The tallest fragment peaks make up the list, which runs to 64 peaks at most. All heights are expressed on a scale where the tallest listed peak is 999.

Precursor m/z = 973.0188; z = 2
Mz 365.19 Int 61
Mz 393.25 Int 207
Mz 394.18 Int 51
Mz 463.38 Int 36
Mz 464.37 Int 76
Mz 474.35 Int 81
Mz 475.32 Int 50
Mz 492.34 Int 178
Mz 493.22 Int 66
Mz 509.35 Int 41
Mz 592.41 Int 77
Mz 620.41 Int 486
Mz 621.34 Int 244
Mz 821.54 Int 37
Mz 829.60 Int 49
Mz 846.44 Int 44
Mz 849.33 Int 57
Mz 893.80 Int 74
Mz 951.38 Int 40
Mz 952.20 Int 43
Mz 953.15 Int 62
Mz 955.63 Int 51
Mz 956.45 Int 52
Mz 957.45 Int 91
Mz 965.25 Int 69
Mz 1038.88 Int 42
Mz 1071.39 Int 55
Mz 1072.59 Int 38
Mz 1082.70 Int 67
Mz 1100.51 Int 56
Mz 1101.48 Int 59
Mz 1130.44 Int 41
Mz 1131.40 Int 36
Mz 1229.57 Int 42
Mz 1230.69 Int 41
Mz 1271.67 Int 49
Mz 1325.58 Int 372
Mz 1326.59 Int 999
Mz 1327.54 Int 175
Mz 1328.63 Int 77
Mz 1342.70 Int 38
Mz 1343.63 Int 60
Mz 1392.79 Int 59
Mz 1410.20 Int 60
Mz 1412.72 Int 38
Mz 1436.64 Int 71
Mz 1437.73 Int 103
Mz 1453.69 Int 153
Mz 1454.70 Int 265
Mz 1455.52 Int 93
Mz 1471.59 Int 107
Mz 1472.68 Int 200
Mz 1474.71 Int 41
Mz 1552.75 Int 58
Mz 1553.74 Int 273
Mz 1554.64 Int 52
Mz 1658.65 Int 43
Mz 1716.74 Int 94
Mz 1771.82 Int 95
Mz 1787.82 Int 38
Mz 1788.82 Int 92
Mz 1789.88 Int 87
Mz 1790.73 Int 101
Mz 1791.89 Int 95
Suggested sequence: (tmt)-YVQPQGC(nem)VLEWIR
Assignment confidence: confident
PTMs: a TMT 6/10/11-plex tag on the N-terminus and N-ethylmaleimide on C7 | Precursor mass error: +5.1 ppm | Matched intensity: 42% | Bonds covered: 7 of 12 | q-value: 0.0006 | Neutral mass: 1944.023 Da | Residues the ladder does not order: P4-Q5, G6-C7, E10-R13
What each peak is:
1100.51  y8
1325.58  y10
1453.69  y11
1552.75  y12
393.25  b1
492.34  b2
620.41  b3
1130.44  b7
1229.57  b8
1342.70  b9
1082.70  y8-H2O
1436.64  y11-NH3
1454.70  b10-NH3
365.19  a1
464.37  a2
592.41  a3
474.35  y3 or b2-H2O
394.18  b1 iso1
493.22  b2 iso1
621.34  b3 iso1
1131.40  b7 iso1
1455.52  b10-NH3 iso1

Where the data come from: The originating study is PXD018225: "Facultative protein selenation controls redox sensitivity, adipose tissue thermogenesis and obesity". Species sampled: Mus musculus. Digest: trypsin. Run on LTQ Orbitrap Velos, fragmented with CID. Fragments were measured at unit resolution, so match them within 0.5 m/z.